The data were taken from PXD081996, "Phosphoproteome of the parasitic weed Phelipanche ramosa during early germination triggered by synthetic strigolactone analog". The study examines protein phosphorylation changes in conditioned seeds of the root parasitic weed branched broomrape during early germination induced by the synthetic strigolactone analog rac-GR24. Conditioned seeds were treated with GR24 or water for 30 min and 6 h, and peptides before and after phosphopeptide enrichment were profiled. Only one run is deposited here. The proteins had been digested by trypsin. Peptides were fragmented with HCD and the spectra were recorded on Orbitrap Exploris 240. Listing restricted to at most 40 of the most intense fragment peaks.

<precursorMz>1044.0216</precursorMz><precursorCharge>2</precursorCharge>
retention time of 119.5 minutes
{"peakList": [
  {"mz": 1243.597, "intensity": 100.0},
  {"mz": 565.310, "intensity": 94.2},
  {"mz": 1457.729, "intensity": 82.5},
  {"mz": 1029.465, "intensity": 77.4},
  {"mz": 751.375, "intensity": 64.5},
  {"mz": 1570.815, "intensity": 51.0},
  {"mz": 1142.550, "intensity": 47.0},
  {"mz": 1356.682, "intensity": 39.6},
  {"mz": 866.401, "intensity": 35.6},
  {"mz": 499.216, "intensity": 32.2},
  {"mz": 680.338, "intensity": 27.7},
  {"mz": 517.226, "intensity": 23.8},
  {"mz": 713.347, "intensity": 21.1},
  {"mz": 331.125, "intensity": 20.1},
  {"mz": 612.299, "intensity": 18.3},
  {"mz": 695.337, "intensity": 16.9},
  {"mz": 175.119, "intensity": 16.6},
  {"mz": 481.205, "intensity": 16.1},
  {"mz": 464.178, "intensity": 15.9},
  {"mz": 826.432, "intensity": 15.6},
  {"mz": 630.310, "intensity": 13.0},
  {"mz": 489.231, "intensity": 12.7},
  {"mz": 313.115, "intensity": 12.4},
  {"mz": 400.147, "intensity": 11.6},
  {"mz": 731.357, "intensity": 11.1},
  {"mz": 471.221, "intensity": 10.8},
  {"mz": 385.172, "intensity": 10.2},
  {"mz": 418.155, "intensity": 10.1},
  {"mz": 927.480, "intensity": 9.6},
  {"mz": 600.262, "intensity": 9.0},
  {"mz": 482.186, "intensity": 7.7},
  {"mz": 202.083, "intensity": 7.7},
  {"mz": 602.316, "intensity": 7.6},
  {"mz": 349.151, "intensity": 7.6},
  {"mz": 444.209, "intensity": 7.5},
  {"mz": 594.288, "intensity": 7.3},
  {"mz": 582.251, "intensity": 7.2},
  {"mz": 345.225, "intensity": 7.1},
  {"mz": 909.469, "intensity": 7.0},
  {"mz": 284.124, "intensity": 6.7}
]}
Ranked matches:
1. GGTDSIISLTLYDAN(deam)GYGIR (prob. 98%)
Elemental formula: C91H143N23O33
Calculated mass: 2086.0219 Da
Precursor mass error: +3.2 ppm
Explained intensity: 62%
Cleavages seen: 12 of 19
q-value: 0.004
Measured neutral mass: 2086.029 Da
Ion assignments:
| m/z | ion |
|---|---|
| 1243.597 | y_11+ |
| 565.310 | y_5+ |
| 1029.465 | y_9+ |
| 751.375 | y_7+ |
| 1142.550 | y_10+ |
| 1356.682 | y_12+ |
| 866.401 | y_8+ |
| 680.338 | y_6+ |
| 713.347 | b_8-H2O+ |
| 331.125 | b_4+ |
| 175.119 | y_1+ |
| 826.432 | b_9-H2O+ |
| 313.115 | b_4-H2O+ |
| 400.147 | b_5-H2O+ |
| 731.357 | b_8+ |
| 418.155 | b_5+ |
| 927.480 | b_10-H2O+ |
| 345.225 | y_3+ |